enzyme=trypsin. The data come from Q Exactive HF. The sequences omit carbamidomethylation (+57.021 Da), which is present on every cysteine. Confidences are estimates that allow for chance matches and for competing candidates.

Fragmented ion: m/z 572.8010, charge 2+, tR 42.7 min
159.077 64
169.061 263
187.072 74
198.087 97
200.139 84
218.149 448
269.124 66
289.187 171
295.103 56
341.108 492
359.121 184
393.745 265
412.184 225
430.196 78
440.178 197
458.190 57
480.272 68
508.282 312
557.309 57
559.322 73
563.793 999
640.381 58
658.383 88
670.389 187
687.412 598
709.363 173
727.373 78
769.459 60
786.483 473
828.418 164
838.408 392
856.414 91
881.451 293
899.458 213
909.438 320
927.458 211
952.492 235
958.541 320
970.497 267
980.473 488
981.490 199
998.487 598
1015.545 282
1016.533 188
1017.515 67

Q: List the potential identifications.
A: EGGDVIREAAK, probability 99%

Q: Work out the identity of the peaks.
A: 218.149 y2 | 289.187 y3 | 687.412 y6 | 786.483 y7 | 393.745 y7^2+ | 958.541 y9 | 1015.545 y10 | 508.282 y10^2+ | 187.072 b2 | 359.121 b4 | 458.190 b5 | 727.373 b7 | 856.414 b8 | 927.458 b9 | 998.487 b10 | 200.139 y2-H2O | 557.309 y5-NH3 | 670.389 y6-NH3 | 769.459 y7-NH3 | 169.061 b2-H2O | 341.108 b4-H2O | 440.178 b5-H2O | 709.363 b7-H2O | 838.408 b8-H2O | 909.438 b9-H2O | 980.473 b10-H2O | 159.077 a2 | 430.196 a5 | 828.418 a8 | 899.458 a9 | 970.497 a10 | 563.793 precursor-H2O^2+

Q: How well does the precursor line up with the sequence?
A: m/z (calc) = 572.8015; error = -0.8 ppm.

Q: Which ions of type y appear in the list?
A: y2, y3, y6, y7, y9 and y10.

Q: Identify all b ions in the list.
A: b2, b4, b5, b7, b8, b9 and b10.